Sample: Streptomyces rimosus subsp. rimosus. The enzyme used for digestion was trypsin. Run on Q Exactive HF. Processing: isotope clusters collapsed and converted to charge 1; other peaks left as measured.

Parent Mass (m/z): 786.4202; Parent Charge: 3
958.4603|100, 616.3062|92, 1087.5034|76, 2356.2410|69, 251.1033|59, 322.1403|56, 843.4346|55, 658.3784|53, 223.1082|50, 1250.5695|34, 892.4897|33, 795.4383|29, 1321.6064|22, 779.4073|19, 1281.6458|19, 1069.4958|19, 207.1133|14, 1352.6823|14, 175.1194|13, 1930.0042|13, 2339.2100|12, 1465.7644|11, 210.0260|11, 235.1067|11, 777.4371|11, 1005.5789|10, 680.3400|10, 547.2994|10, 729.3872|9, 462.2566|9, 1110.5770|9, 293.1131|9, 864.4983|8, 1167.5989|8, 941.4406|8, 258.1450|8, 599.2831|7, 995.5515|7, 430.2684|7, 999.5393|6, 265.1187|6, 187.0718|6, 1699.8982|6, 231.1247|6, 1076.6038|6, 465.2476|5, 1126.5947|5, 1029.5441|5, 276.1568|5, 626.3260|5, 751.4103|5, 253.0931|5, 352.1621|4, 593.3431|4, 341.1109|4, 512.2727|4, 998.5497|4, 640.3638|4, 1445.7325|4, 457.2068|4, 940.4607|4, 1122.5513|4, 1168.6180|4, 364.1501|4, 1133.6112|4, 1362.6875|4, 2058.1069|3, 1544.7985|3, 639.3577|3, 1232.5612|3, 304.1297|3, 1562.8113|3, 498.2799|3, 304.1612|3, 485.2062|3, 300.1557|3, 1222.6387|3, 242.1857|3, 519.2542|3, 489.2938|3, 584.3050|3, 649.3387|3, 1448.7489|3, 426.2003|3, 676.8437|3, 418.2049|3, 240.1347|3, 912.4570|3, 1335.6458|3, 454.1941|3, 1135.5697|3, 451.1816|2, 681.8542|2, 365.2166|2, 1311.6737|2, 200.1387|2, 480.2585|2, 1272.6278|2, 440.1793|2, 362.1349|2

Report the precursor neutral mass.
The value is 2356.239 Da, the product of (m/z − 1.00728) and 3.

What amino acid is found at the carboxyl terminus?
Residue: lysine (K).

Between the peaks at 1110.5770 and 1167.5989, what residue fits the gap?
The residue mass of glycine (G) is 57.0215, which matches the gap of 57.0219.

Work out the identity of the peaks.
276.1568 = y2 +EK | 462.2566 = y4 +SV | 658.3784 = y6 +PV | 795.4383 = y7 +H | 995.5515 = y9 +TV | 498.2799 = y9 2+ | 1110.5770 = y10 +D | 1167.5989 = y11 +G | 584.3050 = y11 2+ | 1281.6458 = y12 +N | 1352.6823 = y13 +A | 676.8437 = y13 2+ | 1465.7644 = y14 +L | 1930.0042 = y18 | 2058.1069 = y19 +K | 1029.5441 = y19 2+ | 187.0718 = b2 +DA | 300.1557 = b3 +I | 680.3400 = b6 +KHD | 779.4073 = b7 +V | 892.4897 = b8 +I | 1005.5789 = b9 +L | 1076.6038 = b10 +A | 1362.6875 = b13 +NGD | 681.8542 = b13 2+ | 1562.8113 = b15 +TV | 258.1450 = y2-H2O | 640.3638 = y6-H2O | 1335.6458 = y13-NH3 | 1448.7489 = y14-NH3 | 547.2994 = b5-H2O | 1445.7325 = b14-H2O | 1544.7985 = b15-H2O | 751.4103 = a7 | 864.4983 = a8 | 352.1621 = internal HDV | 465.2476 = internal HDVI | 480.2585 = internal KHDV | 512.2727 = internal PVSVE

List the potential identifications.
DAIKHDVILANGDTVHPVSVEK (99%)